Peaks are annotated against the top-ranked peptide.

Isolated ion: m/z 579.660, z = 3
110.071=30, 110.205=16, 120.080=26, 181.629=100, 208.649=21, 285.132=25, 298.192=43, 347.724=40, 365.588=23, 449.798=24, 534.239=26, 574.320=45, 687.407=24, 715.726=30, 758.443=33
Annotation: 574.320 (y5) | 687.407 (y6 +L) | 758.443 (y7 +A) | 285.132 (b2 +HF) | 110.071 (imm H) | 120.080 (imm F)
Peptide: HFKPIVEQALEANLK 90%
Formula: C80H129N21O22
Calculated mass: 1735.9621 Da
Intensity explained: 36%
Residues whose order the peaks leave open: H1-F2, K3-Q8, E11-K15

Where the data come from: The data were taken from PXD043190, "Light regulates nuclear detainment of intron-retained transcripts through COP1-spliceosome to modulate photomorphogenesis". Species sampled: Arabidopsis thaliana. Conditions of this sample: genotype: DCS3 overexpression (HA tag); treatment: immunoprecipitation bait DCS3 (HA tag). The sample was digested using trypsin. Acquisition: HCD on Orbitrap Fusion.